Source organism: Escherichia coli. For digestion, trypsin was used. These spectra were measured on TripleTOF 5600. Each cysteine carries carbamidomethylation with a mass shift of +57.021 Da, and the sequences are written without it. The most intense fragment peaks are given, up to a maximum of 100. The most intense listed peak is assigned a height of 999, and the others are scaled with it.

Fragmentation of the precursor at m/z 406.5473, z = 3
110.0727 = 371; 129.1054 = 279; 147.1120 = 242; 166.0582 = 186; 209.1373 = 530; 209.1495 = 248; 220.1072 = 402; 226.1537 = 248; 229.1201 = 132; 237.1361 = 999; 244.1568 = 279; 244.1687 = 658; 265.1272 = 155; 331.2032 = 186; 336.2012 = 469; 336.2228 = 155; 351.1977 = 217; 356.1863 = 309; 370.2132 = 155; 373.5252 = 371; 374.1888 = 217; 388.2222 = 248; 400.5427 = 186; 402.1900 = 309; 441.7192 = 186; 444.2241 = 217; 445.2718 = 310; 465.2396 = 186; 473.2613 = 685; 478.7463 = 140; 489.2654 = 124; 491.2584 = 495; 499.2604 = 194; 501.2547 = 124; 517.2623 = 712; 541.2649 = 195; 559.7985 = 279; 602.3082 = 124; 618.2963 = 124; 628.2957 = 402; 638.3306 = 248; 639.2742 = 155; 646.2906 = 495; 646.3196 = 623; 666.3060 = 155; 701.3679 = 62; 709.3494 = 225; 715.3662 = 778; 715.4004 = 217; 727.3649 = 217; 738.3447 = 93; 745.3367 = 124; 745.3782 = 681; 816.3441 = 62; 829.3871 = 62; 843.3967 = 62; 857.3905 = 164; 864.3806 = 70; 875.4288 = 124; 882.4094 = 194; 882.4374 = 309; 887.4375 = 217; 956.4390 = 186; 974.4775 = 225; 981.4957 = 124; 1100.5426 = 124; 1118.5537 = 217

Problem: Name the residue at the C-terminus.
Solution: Lysine, K.

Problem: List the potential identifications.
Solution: VHVHVEEGSPK, 0.99

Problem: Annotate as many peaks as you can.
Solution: 147.1120: y1 +K; 244.1687: y2 +P; 331.2032: y3 +S; 388.2222: y4 +G; 517.2623: y5 +E; 745.3782: y7 +VE; 882.4374: y8 +H; 441.7192: y8++; 981.4957: y9 +V; 491.2584: y9++; 1118.5537: y10 +H; 373.5252: y10+++; 237.1361: b2 +VH; 336.2012: b3 +V; 473.2613: b4 +H; 701.3679: b6 +VE; 887.4375: b8 +EG; 444.2241: b8++; 974.4775: b9 +S; 226.1537: y2-H2O; 370.2132: y4-H2O; 499.2604: y5-H2O; 628.2957: y6-H2O; 727.3649: y7-H2O; 1100.5426: y10-H2O; 209.1373: a2; 445.2718: a4; 400.5427: p-H2O+++; 229.1201: internal VE; 110.0727: imm(H)